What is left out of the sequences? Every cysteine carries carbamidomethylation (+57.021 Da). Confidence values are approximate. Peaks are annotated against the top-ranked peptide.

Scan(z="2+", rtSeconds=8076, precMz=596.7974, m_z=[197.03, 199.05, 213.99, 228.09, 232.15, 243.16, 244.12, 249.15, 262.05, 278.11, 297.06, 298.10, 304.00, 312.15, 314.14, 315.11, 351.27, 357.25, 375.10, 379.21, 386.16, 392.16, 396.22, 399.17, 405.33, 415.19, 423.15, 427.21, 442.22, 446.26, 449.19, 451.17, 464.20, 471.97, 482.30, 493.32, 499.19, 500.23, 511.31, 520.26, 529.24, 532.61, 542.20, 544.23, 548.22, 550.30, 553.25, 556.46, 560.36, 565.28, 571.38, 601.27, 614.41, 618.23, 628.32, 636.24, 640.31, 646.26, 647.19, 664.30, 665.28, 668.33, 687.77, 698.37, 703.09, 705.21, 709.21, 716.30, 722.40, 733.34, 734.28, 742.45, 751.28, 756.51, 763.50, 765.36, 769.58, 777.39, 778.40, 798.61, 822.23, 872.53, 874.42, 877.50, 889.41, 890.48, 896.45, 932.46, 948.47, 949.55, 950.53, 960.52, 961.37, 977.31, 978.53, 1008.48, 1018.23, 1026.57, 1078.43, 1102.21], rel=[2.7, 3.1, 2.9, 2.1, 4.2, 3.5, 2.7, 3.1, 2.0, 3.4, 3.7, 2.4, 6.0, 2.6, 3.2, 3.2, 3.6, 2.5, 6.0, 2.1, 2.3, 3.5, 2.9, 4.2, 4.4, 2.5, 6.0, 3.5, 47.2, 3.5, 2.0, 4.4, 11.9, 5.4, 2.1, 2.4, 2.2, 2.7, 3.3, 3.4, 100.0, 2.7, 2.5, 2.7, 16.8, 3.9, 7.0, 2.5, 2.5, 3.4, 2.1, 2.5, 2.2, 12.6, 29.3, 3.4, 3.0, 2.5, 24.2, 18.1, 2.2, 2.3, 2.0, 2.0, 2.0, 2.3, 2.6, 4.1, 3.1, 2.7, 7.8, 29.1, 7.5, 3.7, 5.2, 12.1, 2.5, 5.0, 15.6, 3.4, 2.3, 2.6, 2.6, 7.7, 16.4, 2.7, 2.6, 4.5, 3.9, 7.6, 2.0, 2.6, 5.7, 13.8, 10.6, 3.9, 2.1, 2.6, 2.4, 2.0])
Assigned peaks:
232.15 → y2
304.00 → b3
423.15 → a4
442.22 → y4
451.17 → b4
529.24 → y5
548.22 → b5-NH3
628.32 → y6
646.26 → b6-H2O
647.19 → b6-NH3
664.30 → b6
665.28 → b6 isotope
733.34 → b7-H2O
734.28 → b7-NH3
742.45 → y7
751.28 → b7
889.41 → y8
890.48 → y8 isotope
961.37 → b9
Peptide matches: {"N[Deamidated]GMFNVSPIGR": "95%"}
Mods: deamidation on N1; Precursor error: +8.0 ppm; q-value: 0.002; Residues the ladder does not order: N1-M3, P8-I9, G10-R11

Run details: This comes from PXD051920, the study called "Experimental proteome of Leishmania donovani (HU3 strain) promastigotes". The sample under study is from Leishmania donovani. The sample: strain: HU3; material: promastigote cells; time: mid-logarithmic growth phase; medium: RPMI with 10% fetal bovine serum and hemin. Protein digestion was performed with trypsin. Instrument = LTQ Orbitrap Velos. Fragments were measured at unit resolution, so match them within 0.5 m/z.